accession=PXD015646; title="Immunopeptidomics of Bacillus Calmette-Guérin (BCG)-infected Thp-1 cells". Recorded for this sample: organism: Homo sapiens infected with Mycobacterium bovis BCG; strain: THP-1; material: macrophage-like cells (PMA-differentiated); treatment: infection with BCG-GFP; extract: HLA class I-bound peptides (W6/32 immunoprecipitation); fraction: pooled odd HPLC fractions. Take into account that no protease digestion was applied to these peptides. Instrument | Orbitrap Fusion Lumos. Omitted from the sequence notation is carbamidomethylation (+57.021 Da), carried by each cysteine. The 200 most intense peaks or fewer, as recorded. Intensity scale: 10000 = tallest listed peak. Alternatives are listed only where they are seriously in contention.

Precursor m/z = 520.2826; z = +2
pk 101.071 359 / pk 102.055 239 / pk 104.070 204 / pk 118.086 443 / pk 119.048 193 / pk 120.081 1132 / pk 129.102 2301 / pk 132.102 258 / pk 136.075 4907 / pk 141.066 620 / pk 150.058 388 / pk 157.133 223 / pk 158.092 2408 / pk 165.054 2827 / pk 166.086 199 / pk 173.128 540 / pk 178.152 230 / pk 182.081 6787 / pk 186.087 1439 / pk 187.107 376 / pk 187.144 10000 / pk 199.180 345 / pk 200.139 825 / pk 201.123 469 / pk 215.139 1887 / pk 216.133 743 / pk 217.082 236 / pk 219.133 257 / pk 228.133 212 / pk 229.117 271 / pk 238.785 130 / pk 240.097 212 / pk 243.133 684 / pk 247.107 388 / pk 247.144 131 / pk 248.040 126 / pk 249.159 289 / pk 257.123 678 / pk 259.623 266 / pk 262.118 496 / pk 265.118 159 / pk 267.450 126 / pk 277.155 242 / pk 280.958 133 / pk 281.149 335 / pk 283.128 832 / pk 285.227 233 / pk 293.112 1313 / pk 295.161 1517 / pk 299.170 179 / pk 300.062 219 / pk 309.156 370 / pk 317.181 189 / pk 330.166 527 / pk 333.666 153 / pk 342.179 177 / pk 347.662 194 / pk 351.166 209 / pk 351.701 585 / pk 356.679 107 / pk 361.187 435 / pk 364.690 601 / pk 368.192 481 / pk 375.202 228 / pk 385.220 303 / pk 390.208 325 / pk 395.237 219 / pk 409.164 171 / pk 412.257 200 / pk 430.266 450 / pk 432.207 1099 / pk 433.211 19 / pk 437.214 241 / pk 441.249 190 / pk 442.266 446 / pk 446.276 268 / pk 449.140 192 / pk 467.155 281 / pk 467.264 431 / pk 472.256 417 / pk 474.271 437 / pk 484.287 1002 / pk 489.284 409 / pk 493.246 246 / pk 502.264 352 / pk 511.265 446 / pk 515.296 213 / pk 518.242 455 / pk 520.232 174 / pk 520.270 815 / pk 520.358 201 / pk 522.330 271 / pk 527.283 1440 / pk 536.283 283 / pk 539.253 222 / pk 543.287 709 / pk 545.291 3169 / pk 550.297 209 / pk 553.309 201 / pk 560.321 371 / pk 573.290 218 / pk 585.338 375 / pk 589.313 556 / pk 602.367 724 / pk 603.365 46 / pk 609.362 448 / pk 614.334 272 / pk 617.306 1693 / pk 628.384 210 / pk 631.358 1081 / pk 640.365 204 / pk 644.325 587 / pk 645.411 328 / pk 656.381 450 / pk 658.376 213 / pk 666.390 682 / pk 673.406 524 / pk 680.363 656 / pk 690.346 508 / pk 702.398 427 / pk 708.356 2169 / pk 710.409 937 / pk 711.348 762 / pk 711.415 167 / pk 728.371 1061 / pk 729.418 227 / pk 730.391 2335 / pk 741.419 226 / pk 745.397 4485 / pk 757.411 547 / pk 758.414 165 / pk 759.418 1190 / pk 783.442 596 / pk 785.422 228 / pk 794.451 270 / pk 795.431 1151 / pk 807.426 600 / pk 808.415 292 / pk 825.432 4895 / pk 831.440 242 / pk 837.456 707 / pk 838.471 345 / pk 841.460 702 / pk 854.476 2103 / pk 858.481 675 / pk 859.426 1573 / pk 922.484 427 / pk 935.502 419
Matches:
  NAAKVFNLY	99%
Formula: C49H74N12O13; Monoisotopic mass: 1038.5498 Da; Mass error: +0.8 ppm; Neutral mass: 1038.551 Da; Residues the ladder does not order: N1-A2
Interpreted peaks: {"120.08": "imm(F)", "136.08": "imm(Y)", "158.09": "a2", "182.08": "y1", "186.09": "b2", "240.10": "b3-NH3", "257.12": "b3", "277.16": "y2-H2O", "295.16": "y2", "361.19": "internal VFN", "364.69": "b7-NH3++", "368.19": "b4-NH3", "375.20": "internal FNL", "385.22": "b4", "446.28": "internal AKVF", "467.26": "b5-NH3", "474.27": "internal VFNL", "484.29": "b5", "489.28": "internal KVFN", "539.25": "y4-NH3", "614.33": "b6-NH3", "631.36": "b6", "728.37": "b7-NH3", "745.40": "b7", "783.44": "y6", "837.46": "y7-NH3", "841.46": "b8-NH3", "854.48": "y7", "858.48": "b8"}
Probably co-isolated: TLDTSKLYV, charge 2, m/z 520.29; its peaks: y1 118.09, b2 215.14, y2 281.15, b3 330.17, b5 518.24, y4 522.33, y5 609.36, y6 710.41, b7 759.42, y7 825.43, b8 922.48